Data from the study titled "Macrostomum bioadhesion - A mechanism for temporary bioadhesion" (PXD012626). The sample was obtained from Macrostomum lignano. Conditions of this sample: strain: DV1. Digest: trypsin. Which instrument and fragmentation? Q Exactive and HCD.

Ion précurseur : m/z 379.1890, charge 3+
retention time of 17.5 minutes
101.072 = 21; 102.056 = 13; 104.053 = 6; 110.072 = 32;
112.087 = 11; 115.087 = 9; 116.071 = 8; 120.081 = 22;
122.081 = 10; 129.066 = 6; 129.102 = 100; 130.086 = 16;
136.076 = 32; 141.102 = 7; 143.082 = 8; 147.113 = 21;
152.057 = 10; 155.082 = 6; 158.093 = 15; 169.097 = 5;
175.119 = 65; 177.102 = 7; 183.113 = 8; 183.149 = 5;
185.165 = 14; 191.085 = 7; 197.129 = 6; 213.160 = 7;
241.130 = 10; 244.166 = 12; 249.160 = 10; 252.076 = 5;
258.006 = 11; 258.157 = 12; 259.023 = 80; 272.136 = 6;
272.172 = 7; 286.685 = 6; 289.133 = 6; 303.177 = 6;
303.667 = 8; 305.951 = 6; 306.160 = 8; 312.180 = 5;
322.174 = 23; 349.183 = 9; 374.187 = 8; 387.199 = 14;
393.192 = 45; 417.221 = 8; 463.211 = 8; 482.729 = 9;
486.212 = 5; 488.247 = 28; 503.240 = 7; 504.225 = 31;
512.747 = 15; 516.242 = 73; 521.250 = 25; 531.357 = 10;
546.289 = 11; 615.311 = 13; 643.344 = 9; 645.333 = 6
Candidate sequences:
1. TREEVQSMR	99%
Mods: none
Elemental formula: C44H78N16O17S
Calculated monoisotopic mass: 1134.5452 Da
Bonds covered: 7 of 8
Order not fixed by the main ion series: T1-R2
Marked peaks:
  516.242 b4
  175.119 y1
  393.192 y3
  504.225 y4-NH3
  488.247 a4
  521.250 y4
  101.072 imm. Q
  158.093 y1-NH3
  387.199 b3
  102.056 imm. E
  615.311 b5
  258.157 b2
  112.087 imm. R-NH3
  241.130 b2-NH3
  306.160 y2
  503.240 y4-H2O
  104.053 imm. M
  289.133 y2-NH3